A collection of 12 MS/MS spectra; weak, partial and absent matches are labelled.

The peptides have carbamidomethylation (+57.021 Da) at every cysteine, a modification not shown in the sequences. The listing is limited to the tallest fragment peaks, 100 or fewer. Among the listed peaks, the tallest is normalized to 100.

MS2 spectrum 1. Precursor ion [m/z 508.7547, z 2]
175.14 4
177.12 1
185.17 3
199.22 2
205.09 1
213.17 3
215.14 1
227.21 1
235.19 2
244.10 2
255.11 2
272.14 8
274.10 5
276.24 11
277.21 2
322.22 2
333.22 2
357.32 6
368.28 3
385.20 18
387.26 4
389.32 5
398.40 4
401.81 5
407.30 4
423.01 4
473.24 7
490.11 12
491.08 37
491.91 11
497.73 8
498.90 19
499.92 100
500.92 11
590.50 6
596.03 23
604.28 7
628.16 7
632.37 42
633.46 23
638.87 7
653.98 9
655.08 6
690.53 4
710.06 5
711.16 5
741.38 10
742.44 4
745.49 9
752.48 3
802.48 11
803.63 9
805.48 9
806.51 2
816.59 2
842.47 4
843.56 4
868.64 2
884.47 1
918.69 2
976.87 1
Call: [Formyl]-NEINELTR
Match confidence: probable
Not ruled out: none in contention
Peak assignments: 175.14 y1, 244.10 a2, 255.11 b2-NH3, 272.14 b2, 276.24 y2, 357.32 a3, 368.28 b3-NH3, 385.20 b3, 389.32 y3, 499.92 precursor-H2O(2+), 628.16 b5, 632.37 y5, 741.38 b6, 742.44 b6+i, 745.49 y6, 842.47 b7

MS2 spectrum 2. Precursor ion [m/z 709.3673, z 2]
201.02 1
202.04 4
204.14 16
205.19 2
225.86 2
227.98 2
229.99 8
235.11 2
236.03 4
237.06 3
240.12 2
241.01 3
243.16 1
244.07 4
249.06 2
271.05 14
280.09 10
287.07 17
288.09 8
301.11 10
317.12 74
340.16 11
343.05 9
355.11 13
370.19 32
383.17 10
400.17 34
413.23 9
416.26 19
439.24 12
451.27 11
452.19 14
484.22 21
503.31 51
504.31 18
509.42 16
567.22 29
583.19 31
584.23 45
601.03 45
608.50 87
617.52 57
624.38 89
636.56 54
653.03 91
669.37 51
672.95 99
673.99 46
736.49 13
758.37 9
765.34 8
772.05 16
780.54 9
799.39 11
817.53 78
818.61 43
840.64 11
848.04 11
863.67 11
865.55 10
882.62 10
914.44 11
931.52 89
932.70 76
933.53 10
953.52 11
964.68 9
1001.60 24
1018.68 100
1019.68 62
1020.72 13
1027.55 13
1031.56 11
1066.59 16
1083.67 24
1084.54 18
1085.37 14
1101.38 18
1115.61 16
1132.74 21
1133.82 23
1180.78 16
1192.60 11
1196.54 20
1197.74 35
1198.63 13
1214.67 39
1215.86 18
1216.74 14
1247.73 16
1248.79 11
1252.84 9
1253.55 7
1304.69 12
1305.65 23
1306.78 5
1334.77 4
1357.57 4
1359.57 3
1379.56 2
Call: IGNN[Deamidated]SNISNSVIGK
Match confidence: likely
Not ruled out: IGN[Deamidated]NSNISNSVIGK (unlikely)
Peak assignments under the best match: 204.14 y2, 317.12 y3, 383.17 b4-NH3, 400.17 b4, 416.26 y4, 503.31 y5, 504.31 y5+i, 583.19 b6-H2O, 584.23 b6-NH3, 601.03 b6, 617.52 y6, 624.38 y12(2+), 653.03 y13(2+), 799.39 y8-H2O, 817.53 y8, 818.61 y8+i, 914.44 y9-NH3, 931.52 y9, 1001.60 y10-NH3, 1018.68 y10, 1019.68 y10+i, 1101.38 b11, 1115.61 y11-H2O, 1133.82 y11, 1196.54 b12-H2O, 1214.67 b12, 1215.86 b12+i, 1247.73 y12, 1248.79 y12+i, 1253.55 b13-H2O, 1304.69 y13

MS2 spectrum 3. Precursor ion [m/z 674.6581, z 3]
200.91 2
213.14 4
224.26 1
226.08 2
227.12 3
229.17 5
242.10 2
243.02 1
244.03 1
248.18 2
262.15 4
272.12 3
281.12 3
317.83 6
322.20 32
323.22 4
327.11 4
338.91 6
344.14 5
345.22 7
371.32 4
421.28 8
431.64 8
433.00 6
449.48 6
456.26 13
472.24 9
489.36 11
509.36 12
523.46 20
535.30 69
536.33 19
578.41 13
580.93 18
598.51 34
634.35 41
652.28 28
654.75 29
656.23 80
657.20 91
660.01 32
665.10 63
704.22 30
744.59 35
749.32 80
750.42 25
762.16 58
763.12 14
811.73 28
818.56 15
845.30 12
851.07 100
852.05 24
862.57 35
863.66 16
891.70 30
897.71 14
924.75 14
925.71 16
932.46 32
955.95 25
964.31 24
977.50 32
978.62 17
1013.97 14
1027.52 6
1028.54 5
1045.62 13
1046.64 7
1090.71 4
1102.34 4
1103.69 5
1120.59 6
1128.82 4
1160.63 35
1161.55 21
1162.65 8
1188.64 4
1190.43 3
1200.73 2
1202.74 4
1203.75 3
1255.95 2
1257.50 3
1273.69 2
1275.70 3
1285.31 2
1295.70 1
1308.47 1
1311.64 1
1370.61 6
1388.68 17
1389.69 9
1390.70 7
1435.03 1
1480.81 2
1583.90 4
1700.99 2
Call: IVDQCSN[Deamidated]GGLDLDVNVFR
Match confidence: probable
Not ruled out: none in contention
Peak assignments: 213.14 b2, 317.83 y5(2+), 322.20 y2, 421.28 y3, 456.26 b4, 489.36 y8(2+), 523.46 b10(2+), 535.30 y4, 536.33 y4+i, 580.93 b11(2+), 634.35 y5, 660.01 y12(2+), 704.22 y13(2+), 744.59 b14(2+), 749.32 y6, 750.42 y6+i, 851.07 b16(2+), 862.57 y7, 863.66 y7+i, 924.75 b17(2+), 932.46 b9, 977.50 y8, 978.62 y8+i, 1027.52 b10-H2O, 1028.54 b10-H2O+i, 1045.62 b10, 1046.64 b10+i, 1090.71 y9, 1160.63 b11, 1161.55 b11+i, 1370.61 b13-H2O, 1388.68 b13 or y13-H2O

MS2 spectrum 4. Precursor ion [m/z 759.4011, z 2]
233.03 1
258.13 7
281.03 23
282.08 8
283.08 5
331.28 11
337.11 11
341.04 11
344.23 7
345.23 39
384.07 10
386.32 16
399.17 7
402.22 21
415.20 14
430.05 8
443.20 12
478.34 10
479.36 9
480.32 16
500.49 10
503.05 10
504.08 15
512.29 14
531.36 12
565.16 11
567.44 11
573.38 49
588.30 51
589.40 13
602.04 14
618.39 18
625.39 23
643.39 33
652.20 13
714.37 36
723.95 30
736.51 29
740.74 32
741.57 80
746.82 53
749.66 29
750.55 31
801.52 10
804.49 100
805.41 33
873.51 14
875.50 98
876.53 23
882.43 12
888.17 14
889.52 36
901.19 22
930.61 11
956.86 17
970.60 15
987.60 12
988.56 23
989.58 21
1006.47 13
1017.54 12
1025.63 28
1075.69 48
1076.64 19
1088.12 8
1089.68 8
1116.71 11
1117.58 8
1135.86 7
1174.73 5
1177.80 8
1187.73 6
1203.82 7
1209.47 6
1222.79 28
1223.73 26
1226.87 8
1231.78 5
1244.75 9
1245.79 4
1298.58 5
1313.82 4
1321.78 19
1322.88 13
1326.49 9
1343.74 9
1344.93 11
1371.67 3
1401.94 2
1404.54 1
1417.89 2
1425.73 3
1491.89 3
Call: PVVFSLASEGEAGVR
Match confidence: confident
Not ruled out: none in contention
Peak assignments: 331.28 y3, 402.22 y4, 415.20 a4, 443.20 b4, 512.29 b5-H2O, 531.36 y5, 588.30 y6, 589.40 y6+i, 625.39 b6-H2O, 643.39 b6, 714.37 b7, 750.55 precursor-H2O(2+), 801.52 b8, 804.49 y8, 805.41 y8+i, 875.50 y9, 876.53 y9+i, 930.61 b9, 987.60 b10, 988.56 y10, 1075.69 y11, 1076.64 y11+i, 1116.71 b11, 1117.58 b11+i, 1187.73 b12, 1222.79 y12, 1223.73 y12+i, 1244.75 b13, 1245.79 b13+i, 1321.78 y13, 1322.88 y13+i, 1343.74 b14

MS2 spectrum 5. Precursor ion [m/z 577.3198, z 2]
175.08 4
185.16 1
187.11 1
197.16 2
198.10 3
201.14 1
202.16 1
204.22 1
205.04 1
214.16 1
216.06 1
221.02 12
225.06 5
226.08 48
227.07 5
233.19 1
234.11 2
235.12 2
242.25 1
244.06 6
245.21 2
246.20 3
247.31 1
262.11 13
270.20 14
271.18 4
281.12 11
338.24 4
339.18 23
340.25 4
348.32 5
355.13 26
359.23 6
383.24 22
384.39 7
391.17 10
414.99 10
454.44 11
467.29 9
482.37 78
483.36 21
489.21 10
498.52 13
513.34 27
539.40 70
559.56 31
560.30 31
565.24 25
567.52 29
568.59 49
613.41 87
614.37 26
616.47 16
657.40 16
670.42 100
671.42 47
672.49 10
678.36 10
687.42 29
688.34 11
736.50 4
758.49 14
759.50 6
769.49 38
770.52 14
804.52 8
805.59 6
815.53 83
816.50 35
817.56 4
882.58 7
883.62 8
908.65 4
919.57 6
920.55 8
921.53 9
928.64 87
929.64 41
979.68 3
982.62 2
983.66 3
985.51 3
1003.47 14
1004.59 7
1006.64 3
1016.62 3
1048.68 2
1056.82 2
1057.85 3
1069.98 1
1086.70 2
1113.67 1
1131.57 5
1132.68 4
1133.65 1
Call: PQLGAAQELAR
Match confidence: confident
Not ruled out: none in contention
Peak assignments: 175.08 y1, 198.10 a2, 226.08 b2, 246.20 y2, 339.18 b3, 359.23 y3, 467.29 b5, 568.59 precursor-H2O(2+), 616.47 y5, 687.42 y6, 688.34 y6+i, 758.49 y7, 759.50 y7+i, 815.53 y8, 816.50 y8+i, 908.65 b9, 928.64 y9, 929.64 y9+i, 979.68 b10, 1056.82 y10

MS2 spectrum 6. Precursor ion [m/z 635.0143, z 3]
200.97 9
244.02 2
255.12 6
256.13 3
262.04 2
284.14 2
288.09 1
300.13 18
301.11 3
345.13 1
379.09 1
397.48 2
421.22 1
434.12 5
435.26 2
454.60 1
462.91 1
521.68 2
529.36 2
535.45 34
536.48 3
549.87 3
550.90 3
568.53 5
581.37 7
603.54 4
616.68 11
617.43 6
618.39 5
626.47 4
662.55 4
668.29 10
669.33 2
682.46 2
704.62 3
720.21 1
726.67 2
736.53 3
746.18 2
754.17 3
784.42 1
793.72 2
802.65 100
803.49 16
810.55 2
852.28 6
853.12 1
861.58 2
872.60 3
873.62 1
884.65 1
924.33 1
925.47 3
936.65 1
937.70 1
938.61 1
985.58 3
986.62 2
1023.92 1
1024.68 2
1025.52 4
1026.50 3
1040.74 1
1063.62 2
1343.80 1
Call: SLVPVVSKPASGLSFGN[Deamidated]SR
Match confidence: probable
Not ruled out: none in contention
Peak assignments: 200.97 b2, 262.04 y2, 300.13 b3, 434.12 y4, 435.26 y4+i, 535.45 y16(3+), 668.29 y6, 669.33 y6+i, 682.46 b7, 802.65 y16(2+), 925.47 y9

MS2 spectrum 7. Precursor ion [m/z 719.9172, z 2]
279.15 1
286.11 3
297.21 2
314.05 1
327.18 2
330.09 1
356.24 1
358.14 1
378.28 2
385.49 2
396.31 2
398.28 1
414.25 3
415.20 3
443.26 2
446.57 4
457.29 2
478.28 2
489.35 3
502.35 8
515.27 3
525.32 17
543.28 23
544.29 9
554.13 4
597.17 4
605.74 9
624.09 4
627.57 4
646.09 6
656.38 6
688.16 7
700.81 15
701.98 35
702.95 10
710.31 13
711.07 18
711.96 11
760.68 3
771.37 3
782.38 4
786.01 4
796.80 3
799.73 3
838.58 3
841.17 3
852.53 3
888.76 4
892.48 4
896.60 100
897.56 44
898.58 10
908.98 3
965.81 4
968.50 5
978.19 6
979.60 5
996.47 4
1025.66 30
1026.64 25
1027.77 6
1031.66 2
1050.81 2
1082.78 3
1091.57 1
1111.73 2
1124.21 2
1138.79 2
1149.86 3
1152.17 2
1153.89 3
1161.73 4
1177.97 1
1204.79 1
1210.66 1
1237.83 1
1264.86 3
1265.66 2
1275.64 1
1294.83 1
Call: [Formyl]-SLGKEPVVVLVDR
Match confidence: possible
Not ruled out: S[Formyl]LGKEPVVVLVDR (unlikely)
Peak assignments under the best match: 286.11 b3, 396.31 b4-H2O, 414.25 b4, 502.35 y4, 515.27 a5, 525.32 b5-H2O, 543.28 b5, 544.29 b5+i, 605.74 y11(2+), 711.07 precursor-H2O(2+), 838.58 b8, 896.60 y8, 897.56 y8+i, 1025.66 y9, 1149.86 b11, 1264.86 b12

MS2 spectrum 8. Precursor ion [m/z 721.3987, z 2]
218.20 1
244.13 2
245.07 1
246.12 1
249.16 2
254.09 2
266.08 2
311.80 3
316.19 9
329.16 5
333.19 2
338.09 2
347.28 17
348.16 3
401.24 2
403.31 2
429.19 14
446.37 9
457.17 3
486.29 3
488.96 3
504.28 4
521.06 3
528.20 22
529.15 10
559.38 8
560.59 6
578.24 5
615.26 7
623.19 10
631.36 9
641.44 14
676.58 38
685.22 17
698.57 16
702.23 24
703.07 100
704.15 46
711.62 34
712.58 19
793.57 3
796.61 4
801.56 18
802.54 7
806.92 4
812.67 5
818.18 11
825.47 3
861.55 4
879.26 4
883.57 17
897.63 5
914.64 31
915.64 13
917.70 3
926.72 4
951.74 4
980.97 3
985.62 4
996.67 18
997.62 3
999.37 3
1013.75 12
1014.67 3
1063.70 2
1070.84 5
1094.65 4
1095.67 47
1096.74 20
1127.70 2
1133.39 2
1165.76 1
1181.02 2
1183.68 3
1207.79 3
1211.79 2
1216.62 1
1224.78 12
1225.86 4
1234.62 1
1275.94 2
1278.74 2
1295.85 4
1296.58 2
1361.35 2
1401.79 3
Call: [Formyl]-TADLVINGALVEAK
Match confidence: probable
Not ruled out: none in contention
Peak assignments: 218.20 y2, 316.19 b3, 347.28 y3, 429.19 b4, 446.37 y4, 528.20 b5, 529.15 b5+i, 559.38 y5, 641.44 b6, 801.56 y8, 802.54 y8+i, 883.57 b9, 897.63 y9-NH3, 914.64 y9, 915.64 y9+i, 996.67 b10, 997.62 b10+i, 1013.75 y10, 1014.67 y10+i, 1095.67 b11, 1096.74 b11+i, 1207.79 b12-NH3, 1224.78 b12, 1225.86 b12+i, 1278.74 b13-NH3

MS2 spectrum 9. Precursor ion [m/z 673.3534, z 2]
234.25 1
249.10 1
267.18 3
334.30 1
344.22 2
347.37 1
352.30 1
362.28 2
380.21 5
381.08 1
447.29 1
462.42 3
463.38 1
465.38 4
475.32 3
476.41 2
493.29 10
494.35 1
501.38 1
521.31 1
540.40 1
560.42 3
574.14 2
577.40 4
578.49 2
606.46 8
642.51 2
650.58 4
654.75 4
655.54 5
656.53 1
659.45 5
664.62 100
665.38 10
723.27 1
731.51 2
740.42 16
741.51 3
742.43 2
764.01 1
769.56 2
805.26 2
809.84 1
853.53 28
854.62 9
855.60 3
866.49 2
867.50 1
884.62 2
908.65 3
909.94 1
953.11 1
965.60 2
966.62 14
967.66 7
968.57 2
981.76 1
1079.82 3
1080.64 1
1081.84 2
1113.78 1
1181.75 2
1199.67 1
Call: [Formyl]-HTLIIYDDLSK
Match confidence: likely
Not ruled out: HT[Formyl]LIIYDDLSK (unlikely)
Peak assignments under the best match: 267.18 b2, 380.21 b3, 381.08 b3+i, 462.42 y4, 465.38 a4, 475.32 b4-H2O, 493.29 b4, 494.35 b4+i, 560.42 y5-NH3, 577.40 y5, 606.46 b5, 664.62 precursor-H2O(2+), 740.42 y6, 769.56 b6, 853.53 y7, 854.62 y7+i, 866.49 b7-H2O, 867.50 b7-H2O+i, 966.62 y8, 967.66 y8+i, 1079.82 y9, 1080.64 y9+i

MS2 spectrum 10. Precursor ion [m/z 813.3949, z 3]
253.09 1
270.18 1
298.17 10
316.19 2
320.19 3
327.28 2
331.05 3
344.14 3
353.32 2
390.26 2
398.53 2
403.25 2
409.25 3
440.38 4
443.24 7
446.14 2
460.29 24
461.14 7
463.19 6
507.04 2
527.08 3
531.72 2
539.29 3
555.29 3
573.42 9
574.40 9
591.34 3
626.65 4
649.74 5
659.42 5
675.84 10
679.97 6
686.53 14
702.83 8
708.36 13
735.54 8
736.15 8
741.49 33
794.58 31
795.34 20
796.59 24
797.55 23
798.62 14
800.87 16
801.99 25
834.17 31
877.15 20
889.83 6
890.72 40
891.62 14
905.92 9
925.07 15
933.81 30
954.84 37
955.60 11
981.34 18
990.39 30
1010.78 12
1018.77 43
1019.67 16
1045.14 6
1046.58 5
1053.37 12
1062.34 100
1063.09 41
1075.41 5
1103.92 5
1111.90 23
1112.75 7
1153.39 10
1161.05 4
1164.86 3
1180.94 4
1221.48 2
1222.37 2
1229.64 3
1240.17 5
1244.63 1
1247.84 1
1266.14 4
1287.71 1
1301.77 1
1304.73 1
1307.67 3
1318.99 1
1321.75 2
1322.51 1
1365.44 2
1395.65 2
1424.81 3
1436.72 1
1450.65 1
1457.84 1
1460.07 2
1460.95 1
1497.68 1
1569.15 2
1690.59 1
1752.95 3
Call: DTVSQQINVTCEVQQLLGNNR with a sodium ion in place of a proton (+21.982 Da) (unlocalised)
Match confidence: possible
Not ruled out: none in contention
Peak assignments: 298.17 b3-H2O, 443.24 y4-NH3, 460.29 y4, 461.14 y4+i, 555.29 y5-H2O, 573.42 y5, 659.42 b6, 686.53 y6, 834.17 y14(2+), 877.15 b15(2+), 890.72 y15(2+), 933.81 b16(2+), 954.84 y16(2+), 990.39 b17(2+), 1018.77 y17(2+) or b18(2+), 1053.37 y18-H2O(2+) or y18-NH3(2+), 1062.34 y18(2+), 1111.90 y19(2+), 1153.39 y20-H2O(2+) or y20-NH3(2+), 1229.64 b11-NH3, 1752.95 b15

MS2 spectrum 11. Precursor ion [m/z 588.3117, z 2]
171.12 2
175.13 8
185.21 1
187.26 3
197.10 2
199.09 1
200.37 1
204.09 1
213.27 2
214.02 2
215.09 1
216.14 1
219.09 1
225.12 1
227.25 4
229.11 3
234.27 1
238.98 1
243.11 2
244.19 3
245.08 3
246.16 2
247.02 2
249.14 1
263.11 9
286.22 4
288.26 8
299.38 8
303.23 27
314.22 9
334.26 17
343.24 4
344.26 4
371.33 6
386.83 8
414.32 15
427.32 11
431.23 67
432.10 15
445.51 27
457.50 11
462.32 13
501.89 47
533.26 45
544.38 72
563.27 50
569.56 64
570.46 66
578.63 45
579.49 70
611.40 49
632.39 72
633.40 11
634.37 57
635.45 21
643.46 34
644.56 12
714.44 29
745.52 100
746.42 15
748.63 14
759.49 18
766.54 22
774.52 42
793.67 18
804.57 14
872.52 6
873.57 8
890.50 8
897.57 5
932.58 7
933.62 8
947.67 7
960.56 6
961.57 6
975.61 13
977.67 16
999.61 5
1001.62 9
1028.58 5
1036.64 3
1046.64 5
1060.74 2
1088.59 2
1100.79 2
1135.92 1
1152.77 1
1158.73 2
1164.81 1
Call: [Formyl]-YAAQAVLQQR
Match confidence: probable
Not ruled out: none in contention
Peak assignments: 175.13 y1, 263.11 b2, 286.22 y2-NH3, 303.23 y2, 334.26 b3, 414.32 y3-NH3, 431.23 y3, 432.10 y3+i, 457.50 y8(2+), 462.32 b4, 533.26 b5, 544.38 y4, 579.49 precursor-H2O(2+), 632.39 b6, 633.40 b6+i, 643.46 y5, 644.56 y5+i, 714.44 y6, 745.52 b7, 746.42 b7+i, 873.57 b8, 1001.62 b9

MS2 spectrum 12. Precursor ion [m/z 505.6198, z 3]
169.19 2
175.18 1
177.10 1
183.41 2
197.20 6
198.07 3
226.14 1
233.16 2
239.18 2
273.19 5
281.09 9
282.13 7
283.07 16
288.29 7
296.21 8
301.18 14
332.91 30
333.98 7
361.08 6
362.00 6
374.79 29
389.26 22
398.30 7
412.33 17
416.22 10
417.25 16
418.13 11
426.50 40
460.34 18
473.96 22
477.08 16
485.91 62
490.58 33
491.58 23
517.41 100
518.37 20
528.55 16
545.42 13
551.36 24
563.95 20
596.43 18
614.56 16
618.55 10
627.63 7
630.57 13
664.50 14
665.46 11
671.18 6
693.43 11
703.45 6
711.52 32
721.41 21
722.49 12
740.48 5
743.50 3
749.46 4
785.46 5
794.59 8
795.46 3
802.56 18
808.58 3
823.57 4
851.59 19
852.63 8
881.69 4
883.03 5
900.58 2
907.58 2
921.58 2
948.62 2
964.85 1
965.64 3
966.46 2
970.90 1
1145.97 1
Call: VRPVVS[Formyl]QGFGATIR
Match confidence: probable
Not ruled out: none in contention
Peak assignments: 175.18 y1, 239.18 b2-NH3, 288.29 y2, 332.91 y6(2+), 361.08 y7(2+), 389.26 y3, 416.22 y8-H2O(2+), 426.50 b8(2+), 460.34 y4, 473.96 y9-H2O(2+), 517.41 y5, 518.37 y5+i, 528.55 b10(2+), 551.36 b5, 563.95 b11(2+), 614.56 b12(2+), 630.57 y12(2+), 664.50 y6, 671.18 b13(2+), 703.45 y7-H2O, 721.41 y7, 722.49 y7+i, 794.59 b7, 795.46 b7+i, 851.59 b8, 852.63 b8+i

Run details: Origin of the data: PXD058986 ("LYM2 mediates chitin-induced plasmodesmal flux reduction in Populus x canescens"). Sample from Populus tremula x Populus alba. The study asks whether poplar LYM2 paralogs and PcLYM2-2 splice variants are made as proteins and bind chitin. Leaf protein extracts of soil-grown grey poplar were enriched on chitin magnetic beads, and the pull-downs were separated by SDS-PAGE, digested in-gel and analysed by LC-MS/MS; there is no control group. Proteolysis was carried out with trypsin. Measurements were performed with LTQ Orbitrap Velos as the instrument. Low-resolution MS/MS; allow 0.5 m/z on fragment masses.